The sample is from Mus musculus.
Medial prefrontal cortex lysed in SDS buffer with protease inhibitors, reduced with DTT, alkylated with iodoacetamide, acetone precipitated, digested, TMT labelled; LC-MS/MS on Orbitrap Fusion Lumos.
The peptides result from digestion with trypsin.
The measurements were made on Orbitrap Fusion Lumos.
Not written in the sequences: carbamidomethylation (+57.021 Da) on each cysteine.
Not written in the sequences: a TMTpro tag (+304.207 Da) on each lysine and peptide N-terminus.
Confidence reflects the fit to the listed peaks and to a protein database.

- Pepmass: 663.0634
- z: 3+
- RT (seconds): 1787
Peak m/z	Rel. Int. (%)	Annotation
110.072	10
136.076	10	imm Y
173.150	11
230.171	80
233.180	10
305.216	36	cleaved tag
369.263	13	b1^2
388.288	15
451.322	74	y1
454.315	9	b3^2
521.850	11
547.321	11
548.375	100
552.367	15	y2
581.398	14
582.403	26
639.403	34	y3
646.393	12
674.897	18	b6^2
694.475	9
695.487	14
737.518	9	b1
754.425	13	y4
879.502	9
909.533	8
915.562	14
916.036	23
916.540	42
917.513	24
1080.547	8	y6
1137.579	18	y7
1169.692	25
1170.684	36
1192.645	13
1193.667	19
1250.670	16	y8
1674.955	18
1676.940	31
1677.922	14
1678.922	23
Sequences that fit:
#1 KIGYYDSTK: confident
Elemental formula: C73[13C]21H150N14[15N]6O25; Explained intensity: 31%; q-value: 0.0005; Source protein: Gamma-aminobutyric acid type B receptor subunit 1 (Gabbr1, Q9WV18); Organism: Mus musculus; Measured neutral mass: 1986.168 Da; Residues whose order the peaks leave open: none